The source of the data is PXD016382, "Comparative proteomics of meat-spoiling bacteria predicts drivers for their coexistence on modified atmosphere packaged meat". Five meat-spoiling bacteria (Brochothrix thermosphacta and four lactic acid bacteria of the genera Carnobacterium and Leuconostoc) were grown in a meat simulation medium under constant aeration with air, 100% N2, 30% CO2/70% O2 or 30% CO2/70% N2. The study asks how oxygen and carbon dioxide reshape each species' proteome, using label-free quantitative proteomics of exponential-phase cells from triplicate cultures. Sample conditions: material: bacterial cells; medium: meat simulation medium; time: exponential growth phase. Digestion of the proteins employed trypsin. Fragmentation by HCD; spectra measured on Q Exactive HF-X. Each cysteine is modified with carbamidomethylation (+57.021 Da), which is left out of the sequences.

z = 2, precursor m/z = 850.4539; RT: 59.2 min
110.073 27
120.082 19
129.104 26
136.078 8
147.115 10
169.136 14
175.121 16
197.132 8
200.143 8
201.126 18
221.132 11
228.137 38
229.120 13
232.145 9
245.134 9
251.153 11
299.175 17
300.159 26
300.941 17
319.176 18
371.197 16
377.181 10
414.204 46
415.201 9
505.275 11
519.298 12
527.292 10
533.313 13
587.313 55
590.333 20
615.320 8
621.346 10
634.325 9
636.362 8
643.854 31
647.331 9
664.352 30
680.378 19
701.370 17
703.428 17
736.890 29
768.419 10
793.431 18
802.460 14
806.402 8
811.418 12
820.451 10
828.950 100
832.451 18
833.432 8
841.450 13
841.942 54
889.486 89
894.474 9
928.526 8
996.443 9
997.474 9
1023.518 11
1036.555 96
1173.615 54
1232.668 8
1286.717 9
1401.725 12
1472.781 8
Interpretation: (+43.01)-ALADLHFGEIATVSGR, probability 0.90
Modifications: carbamylation on the N-terminus | Elemental formula: C74H118N22O24 | Calculated mass: 1698.8689 Da | Backbone bonds with an ion: 12 of 15 | From protein: 2,3-bisphosphoglycerate-independent phosphoglycerate mutase (gpmI, A0AAW9K1F3) | Protein positions: 170-185 | Neutral mass: 1698.893 Da
Ions assigned:
* 110.073 = immonium H
* 120.082 = immonium F
* 175.121 = y1
* 200.143 = a2
* 201.126 = internal TV
* 228.137 = b2
* 229.120 = internal DL
* 232.145 = y2
* 251.153 = internal LH
* 299.175 = b3
* 300.159 = internal LAD
* 319.176 = y3
* 371.197 = internal GEIA
* 414.204 = b4
* 519.298 = y5
* 527.292 = b5
* 587.313 = y11 2+
* 590.333 = y6
* 643.854 = y12 2+
* 664.352 = b6
* 701.370 = y13 2+
* 736.890 = y14 2+
* 793.431 = y15 2+
* 811.418 = b7
* 841.450 = precursor-H2O 2+
* 841.942 = precursor-NH3 2+
* 889.486 = y9
* 1036.555 = y10
* 1173.615 = y11
* 1401.725 = y13
* 1472.781 = y14